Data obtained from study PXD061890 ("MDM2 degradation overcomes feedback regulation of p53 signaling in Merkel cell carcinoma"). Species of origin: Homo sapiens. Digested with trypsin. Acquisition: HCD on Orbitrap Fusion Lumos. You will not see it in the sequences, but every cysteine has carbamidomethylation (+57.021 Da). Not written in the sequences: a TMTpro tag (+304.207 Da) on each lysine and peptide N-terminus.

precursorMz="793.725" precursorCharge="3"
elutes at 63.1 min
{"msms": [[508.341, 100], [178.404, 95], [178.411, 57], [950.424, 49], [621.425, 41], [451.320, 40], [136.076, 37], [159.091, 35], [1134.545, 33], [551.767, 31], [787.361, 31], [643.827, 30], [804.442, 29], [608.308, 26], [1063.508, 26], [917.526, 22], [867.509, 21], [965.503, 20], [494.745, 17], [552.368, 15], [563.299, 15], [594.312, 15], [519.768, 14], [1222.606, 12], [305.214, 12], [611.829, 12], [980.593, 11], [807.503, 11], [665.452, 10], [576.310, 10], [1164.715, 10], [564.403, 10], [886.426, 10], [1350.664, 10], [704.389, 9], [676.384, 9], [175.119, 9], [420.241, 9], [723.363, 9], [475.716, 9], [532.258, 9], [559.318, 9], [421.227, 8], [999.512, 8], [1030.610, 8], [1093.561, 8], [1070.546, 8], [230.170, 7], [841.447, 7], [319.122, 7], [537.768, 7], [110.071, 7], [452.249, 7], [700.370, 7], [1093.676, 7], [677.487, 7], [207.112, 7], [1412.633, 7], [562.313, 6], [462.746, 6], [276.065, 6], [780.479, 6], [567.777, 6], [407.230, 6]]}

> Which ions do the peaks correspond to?
451.32 y1 +K, 508.34 y2 +G, 621.43 y3 +L, 807.50 y4 +W, 452.25 b1 +M[Oxidation], 787.36 b4 +YGD, 950.42 b5 +Y, 1063.51 b6 +I, 1134.55 b7 +A, 1412.63 b9 +YD, 723.36 b4-CH4SO, 886.43 b5-CH4SO, 999.51 b6-CH4SO, 1070.55 b7-CH4SO, 136.08 imm. Y, 159.09 imm. W, 305.21 cleaved tag

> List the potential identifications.
M[Oxidation]YGDYIAYDCWLGK
ID confidence: 99%